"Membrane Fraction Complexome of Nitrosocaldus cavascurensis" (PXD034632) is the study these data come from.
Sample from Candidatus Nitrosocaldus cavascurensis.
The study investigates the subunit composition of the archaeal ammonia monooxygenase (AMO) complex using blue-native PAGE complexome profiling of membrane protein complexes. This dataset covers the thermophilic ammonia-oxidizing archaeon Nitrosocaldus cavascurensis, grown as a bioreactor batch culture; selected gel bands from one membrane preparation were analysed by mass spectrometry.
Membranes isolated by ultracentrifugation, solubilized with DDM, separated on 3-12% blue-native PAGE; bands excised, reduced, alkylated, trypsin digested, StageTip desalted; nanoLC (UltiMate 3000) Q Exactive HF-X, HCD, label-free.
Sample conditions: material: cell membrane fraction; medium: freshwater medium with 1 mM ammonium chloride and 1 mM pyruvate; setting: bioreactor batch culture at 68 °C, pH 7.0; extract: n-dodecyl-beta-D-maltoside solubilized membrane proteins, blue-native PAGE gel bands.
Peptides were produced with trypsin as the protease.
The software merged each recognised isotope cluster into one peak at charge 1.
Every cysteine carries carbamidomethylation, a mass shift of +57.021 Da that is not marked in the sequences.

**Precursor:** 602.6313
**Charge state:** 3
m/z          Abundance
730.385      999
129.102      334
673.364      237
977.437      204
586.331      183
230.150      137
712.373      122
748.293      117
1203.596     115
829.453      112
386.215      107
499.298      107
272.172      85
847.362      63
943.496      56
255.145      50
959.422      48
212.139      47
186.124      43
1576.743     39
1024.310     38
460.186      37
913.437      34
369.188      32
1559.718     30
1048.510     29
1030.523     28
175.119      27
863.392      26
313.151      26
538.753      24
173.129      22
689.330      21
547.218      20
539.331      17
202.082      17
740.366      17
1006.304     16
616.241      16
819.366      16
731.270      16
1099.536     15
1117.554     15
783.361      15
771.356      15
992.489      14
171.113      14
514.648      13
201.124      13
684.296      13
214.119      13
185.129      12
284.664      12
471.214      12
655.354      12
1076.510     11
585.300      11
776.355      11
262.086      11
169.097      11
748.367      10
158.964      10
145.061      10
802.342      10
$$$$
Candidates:
#1 TKPTNM(+15.99)SSNVGSSINPR [0.98]
PTMs: oxidation on M6
Precursor error: -0.9 ppm
Intensity explained: 77%
Cleavages seen: 12 of 16
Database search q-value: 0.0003
Taxon: Candidatus Nitrosocaldus
Residues the ladder does not order: T1-K2, P3-M6
Annotated peaks:
145.061,internal GS
173.129,internal SI-28
175.119,y1
186.124,internal NV-28
201.124,internal SI
202.082,internal SN
212.139,b2-18
214.119,internal NV
230.150,b2
255.145,y2-17
262.086,internal NM(+15.99)
272.172,y2
284.664,y5-18^2+
313.151,internal PTN
369.188,y3-17
386.215,y3
460.186,internal PTNM(+15.99)
499.298,y4
538.753,b10^2+
547.218,internal PTNM(+15.99)S
586.331,y5
655.354,y6-18
673.364,y6
689.330,b6
712.373,y7-18
730.385,y7
748.367,a7
776.355,b7
829.453,y8
863.392,b8
913.437,b9-64
943.496,y9
959.422,b9-18
977.437,b9
1030.523,y10
1048.510,a10
1076.510,b10
1117.554,y11
1559.718,y15-17
1576.743,y15